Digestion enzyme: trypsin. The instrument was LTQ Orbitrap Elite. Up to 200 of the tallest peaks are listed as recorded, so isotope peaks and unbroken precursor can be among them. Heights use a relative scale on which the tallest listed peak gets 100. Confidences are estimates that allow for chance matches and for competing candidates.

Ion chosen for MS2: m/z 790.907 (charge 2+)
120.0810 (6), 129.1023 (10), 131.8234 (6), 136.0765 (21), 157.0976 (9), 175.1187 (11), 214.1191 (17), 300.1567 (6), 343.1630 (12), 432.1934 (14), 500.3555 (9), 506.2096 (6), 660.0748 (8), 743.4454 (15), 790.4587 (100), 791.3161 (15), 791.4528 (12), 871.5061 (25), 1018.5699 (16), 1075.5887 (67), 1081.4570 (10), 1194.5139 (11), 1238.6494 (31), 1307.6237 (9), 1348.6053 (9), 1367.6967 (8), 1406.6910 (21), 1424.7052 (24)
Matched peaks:
* 175.1187 = y1
* 500.3555 = y4
* 743.4454 = y6
* 871.5061 = y7
* 1018.5699 = y8
* 1075.5887 = y9
* 1238.6494 = y10
* 1367.6967 = y11
* 1424.7052 = y12
* 157.0976 = b1
* 214.1191 = b2
* 343.1630 = b3
* 1081.4570 = b9
* 1307.6237 = b11
* 1406.6910 = b12
* 129.1023 = a1
* 120.0810 = F immonium
* 136.0765 = Y immonium
Putative peptide: [+43.0058]-LGEYGFQNELIVR [0.85]; alternatively anything else [0.15]
Modified residues: carbamylation on the N-terminus | Intensity explained: 63% | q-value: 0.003 | Residues whose order the peaks leave open: N8-E9